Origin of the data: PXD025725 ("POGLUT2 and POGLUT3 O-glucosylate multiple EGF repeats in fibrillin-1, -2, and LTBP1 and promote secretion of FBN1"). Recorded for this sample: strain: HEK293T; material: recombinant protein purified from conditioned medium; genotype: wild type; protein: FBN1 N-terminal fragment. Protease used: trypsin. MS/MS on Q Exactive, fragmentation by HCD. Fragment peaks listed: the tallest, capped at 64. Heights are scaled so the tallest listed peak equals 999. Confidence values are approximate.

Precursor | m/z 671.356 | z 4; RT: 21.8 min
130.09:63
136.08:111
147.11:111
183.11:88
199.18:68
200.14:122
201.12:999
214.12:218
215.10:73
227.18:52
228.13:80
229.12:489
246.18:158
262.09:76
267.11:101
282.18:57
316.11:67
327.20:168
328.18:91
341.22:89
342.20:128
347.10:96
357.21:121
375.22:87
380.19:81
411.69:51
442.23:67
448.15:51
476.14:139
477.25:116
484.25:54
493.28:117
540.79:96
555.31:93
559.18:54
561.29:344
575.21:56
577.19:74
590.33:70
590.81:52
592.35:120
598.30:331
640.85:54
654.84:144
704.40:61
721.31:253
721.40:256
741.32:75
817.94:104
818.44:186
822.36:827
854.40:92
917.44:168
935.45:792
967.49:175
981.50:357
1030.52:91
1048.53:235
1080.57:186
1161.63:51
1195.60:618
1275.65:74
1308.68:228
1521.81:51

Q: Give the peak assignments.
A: 147.11 = y1 +K, 246.18 = y2 +V, 375.22 = y3 +E, 561.29 = y5 +GE, 721.31 = y6 +C(+57.02), 822.36 = y7 +T, 411.69 = y7++, 935.45 = y8 +L, 1048.53 = y9 +L, 1275.65 = y11 +NL, 229.12 = b2 +DL, 342.20 = b3 +L, 592.35 = b5 +LH, 818.44 = b7 +EP, 981.50 = b8 +Y, 1080.57 = b9 +V, 540.79 = b9++, 1195.60 = b10 +D, 598.30 = b10++, 1308.68 = b11 +L, 654.84 = b11++, 817.94 = b14++ +VNL, 130.09 = y1-NH3, 357.21 = y3-H2O, 917.44 = y8-H2O, 1030.52 = y9-H2O, 201.12 = a2, 199.18 = int(LL-CO), 200.14 = int(NL-CO), 214.12 = int(VN), 215.10 = int(VD), 227.18 = int(LL), 228.13 = int(NL), 262.09 = int(TC(+57.02)), 267.11 = int(HE), 316.11 = int(GEE), 327.20 = int(LVN), 328.18 = int(VDL), 341.22 = int(NLL), 347.10 = int(C(+57.02)GE), 380.19 = int(LHE), 442.23 = int(DLVN), 448.15 = int(TC(+57.02)GE), 476.14 = int(C(+57.02)GEE), 493.28 = int(LLHE), 136.08 = imm(Y)

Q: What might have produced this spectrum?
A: DLLLHEPYVDLVNLLLTC(+57.02)GEEVK, probability 0.99

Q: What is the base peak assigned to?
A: For m/z 201.12, the assignment is a2: the first 2 residues (DL), charge 1+, minus CO.

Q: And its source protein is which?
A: Stanniocalcin-2 (STC2, O76061), residues 164 to 186.

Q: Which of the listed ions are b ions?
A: b2, b3, b5, b7, b8, b9, b10, b11 and b14.